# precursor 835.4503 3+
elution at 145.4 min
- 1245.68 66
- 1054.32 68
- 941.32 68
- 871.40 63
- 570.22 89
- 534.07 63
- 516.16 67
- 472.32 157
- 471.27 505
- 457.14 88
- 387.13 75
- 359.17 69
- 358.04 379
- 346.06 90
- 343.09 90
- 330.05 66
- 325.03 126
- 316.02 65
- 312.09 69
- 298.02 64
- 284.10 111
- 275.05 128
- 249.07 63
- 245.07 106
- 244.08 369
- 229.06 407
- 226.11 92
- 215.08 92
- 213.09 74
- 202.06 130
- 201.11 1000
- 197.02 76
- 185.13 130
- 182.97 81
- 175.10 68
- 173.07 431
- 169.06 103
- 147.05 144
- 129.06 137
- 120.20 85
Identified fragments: 120.20 is imm. F, 129.06 is y1-H2O, 147.05 is y1, 201.11 is a2, 229.06 is b2, 275.05 is y2, 330.05 is a3, 358.04 is b3, 359.17 is b3+i, 457.14 is b4, 471.27 is y4, 472.32 is y4+i, 570.22 is b5 or y5
Potential peptides: {"DIEVLEGM(+15.99)SLFAELSGNLVPVKK": "highly likely"}
Elemental formula: C112H186N26O36S
Theoretical neutral mass: 2503.3244 Da
Precursor error: +1.9 ppm
Intensity explained: 53%
Protein match: Ankyrin-1 (ANK1, P16157)
Protein's organism: Homo sapiens

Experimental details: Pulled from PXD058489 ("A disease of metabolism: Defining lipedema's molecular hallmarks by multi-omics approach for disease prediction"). The sample was prepared from Homo sapiens. Conditions of this sample: run type: fraction series; material: subcutaneous adipose tissue; fraction: gel slice 1. The proteins were cleaved with trypsin. For these measurements the instrument was Orbitrap Fusion Lumos. Low-resolution MS/MS; allow 0.5 m/z on fragment masses.